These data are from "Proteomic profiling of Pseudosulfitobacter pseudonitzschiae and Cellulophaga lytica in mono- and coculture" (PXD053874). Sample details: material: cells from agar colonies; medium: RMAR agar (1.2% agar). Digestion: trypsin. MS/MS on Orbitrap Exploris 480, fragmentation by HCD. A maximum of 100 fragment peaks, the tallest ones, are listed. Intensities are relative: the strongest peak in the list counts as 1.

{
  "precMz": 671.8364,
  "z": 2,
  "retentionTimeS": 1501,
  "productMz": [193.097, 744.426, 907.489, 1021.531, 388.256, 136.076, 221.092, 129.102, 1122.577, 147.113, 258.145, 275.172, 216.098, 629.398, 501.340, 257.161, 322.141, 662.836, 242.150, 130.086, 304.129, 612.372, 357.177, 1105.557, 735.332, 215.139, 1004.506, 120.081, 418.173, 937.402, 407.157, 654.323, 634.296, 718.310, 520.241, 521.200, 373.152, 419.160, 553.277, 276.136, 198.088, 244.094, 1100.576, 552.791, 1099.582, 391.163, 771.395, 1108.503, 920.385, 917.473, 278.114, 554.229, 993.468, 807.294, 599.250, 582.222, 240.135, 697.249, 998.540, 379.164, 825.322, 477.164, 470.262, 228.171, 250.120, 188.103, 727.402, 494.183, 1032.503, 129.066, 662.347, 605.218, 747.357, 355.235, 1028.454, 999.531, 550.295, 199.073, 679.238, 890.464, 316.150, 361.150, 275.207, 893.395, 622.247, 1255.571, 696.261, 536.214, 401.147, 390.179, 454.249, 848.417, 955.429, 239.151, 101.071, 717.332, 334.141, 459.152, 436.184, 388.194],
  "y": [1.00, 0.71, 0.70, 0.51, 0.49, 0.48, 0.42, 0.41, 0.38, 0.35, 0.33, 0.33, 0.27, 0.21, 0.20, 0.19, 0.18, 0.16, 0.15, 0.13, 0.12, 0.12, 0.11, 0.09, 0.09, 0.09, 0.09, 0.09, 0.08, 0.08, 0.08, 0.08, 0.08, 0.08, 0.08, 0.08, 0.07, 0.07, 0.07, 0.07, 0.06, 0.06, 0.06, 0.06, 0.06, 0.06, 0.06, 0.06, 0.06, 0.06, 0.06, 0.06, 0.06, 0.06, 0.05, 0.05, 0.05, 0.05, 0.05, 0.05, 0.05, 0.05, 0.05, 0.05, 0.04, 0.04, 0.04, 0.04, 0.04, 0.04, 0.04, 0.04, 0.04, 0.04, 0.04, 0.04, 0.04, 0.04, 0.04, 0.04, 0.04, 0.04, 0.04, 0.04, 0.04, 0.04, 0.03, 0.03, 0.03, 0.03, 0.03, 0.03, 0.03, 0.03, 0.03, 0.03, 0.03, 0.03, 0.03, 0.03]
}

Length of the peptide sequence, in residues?
11 residues in total.

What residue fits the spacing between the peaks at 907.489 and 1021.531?
Difference 114.042, in line with asparagine (N) (residue mass 114.043).

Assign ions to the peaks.
147.113 = y1, 275.172 = y2, 388.256 = y3, 501.340 = y4, 629.398 = y5, 744.426 = y6, 907.489 = y7, 454.249 = y7++, 1021.531 = y8, 1122.577 = y9, 221.092 = b2, 322.141 = b3, 436.184 = b4, 599.250 = b5, 129.102 = y1-H2O, 130.086 = y1-NH3, 257.161 = y2-H2O, 258.145 = y2-NH3, 612.372 = y5-NH3, 727.402 = y6-NH3, 890.464 = y7-NH3, 1004.506 = y8-NH3, 1105.557 = y9-NH3, 552.791 = y9-H2O++, 553.277 = y9-NH3++, 304.129 = b3-H2O, 418.173 = b4-H2O, 419.160 = b4-NH3, 582.222 = b5-NH3, 696.261 = b6-H2O, 697.249 = b6-NH3, 937.402 = b8-H2O, 193.097 = a2, 662.836 = p-H2O++, 188.103 = TN-CO internal, 198.088 = TN-H2O internal, 216.098 = TN internal, 242.150 = QI internal, 244.094 = DQ internal, 250.120 = NY-CO internal, 278.114 = NY internal, 355.235 = QII internal, 357.177 = DQI internal, 361.150 = YTN-H2O internal, 379.164 = YTN internal, 407.157 = YDQ internal, 470.262 = DQII internal, 520.241 = YDQI internal, 521.200 = NYDQ internal, 101.071 = immonium Q, 136.076 = immonium Y

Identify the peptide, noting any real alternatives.
* GYTNYDQIIQK (0.99)

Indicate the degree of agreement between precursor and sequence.
m/z (calc) = 671.8355; error = +1.3 ppm.